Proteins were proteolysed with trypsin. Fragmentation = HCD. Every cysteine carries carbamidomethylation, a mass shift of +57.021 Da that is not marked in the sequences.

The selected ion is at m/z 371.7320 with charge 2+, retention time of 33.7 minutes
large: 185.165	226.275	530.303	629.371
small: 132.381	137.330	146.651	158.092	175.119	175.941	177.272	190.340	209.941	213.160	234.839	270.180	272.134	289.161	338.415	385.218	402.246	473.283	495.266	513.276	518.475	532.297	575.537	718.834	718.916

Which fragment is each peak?
y(1) +R (175.12); y(3) +GG (289.16); y(4) +L (402.25); y(5) +A (473.28); y(6) +G (530.30); y(7) +V (629.37); b(2) +IV (213.16); b(3) +G (270.18); y(1)-NH3 (158.09); y(3)-NH3 (272.13); y(4)-NH3 (385.22); y(6)-NH3 (513.28); a(2) (185.17)

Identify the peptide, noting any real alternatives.
IVGALGGR
Match probability: 0.99

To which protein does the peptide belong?
AAA+ ATPase domain-containing protein (CHLRE_17g720050v5, A8J6C7, Chlamydomonas reinhardtii), residues 529 to 536.